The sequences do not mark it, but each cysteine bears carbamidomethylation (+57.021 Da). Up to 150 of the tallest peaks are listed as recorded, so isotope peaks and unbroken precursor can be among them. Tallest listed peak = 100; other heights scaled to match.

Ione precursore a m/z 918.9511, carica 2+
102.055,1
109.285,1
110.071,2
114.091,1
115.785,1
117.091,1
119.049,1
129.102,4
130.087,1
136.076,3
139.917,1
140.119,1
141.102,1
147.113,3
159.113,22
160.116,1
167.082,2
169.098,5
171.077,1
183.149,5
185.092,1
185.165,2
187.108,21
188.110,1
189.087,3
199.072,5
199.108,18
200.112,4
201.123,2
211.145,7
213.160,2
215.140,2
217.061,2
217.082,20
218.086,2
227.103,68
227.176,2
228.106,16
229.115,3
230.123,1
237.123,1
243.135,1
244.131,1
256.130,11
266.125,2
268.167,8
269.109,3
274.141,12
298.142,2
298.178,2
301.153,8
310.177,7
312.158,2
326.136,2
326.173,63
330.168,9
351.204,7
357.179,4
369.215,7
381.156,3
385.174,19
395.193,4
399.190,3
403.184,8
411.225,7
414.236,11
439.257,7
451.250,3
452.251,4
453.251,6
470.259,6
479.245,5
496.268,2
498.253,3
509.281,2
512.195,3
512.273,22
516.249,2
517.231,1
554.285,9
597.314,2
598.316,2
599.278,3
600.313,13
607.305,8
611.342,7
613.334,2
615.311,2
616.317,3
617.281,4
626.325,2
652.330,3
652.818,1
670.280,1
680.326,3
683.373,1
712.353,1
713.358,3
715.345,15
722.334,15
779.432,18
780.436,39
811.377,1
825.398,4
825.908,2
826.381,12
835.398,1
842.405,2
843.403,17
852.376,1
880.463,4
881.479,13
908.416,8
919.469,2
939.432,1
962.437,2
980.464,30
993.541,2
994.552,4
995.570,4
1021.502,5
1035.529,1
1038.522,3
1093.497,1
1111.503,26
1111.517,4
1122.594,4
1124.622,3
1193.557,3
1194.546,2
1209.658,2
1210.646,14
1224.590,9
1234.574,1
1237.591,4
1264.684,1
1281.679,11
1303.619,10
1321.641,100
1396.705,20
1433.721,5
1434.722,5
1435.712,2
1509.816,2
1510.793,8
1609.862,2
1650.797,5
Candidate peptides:
1. SVSELPIMHQDWLN(-17.03)GK (likely)
What each peak is: Imm-E (102.055), Imm-H (110.071), y1-18 (129.102), y1-17 (130.087), y1 (147.113), a2 (159.113), a2 13C (160.116), b2-18 (169.098), b2 (187.108), b2 13C (188.110), b3-18 (256.130), b3 (274.141), y3 (301.153), internal SEL-18 (312.158), internal SEL (330.168), internal HQD (381.156), b4-18 (385.174), b4 (403.184), y4 (414.236), internal PIMH (479.245), b5-18 (498.253), internal MHQD (512.195), y5 (600.313), internal PIMHQ (607.305), y11-17^2 (652.818), y6 (715.345), internal PIMHQD (722.334), y7-18 (825.398), y7-17 (826.381), y7 (843.403), y8 (980.464), y9-18 (1093.497), y9 (1111.503), y10 (1224.590), b11 (1237.591), y11-18 (1303.619), y11 (1321.641), y14 (1650.797)

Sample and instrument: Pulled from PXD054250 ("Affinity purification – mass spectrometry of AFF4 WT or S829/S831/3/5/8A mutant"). Biological source: Homo sapiens. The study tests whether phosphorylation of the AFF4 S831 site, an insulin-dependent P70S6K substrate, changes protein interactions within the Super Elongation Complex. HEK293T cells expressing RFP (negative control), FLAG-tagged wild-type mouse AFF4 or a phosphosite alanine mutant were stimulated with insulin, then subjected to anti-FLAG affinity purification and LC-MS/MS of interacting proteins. Recorded for this sample: strain: HEK293T; material: cells; treatment: insulin; dose: 100 nM; time: 30 min; extract: anti-FLAG immunoprecipitation. Proteolysis was carried out with trypsin. Spectrometer: Orbitrap Fusion Lumos. Note that fragments of known charge are reported as if singly charged.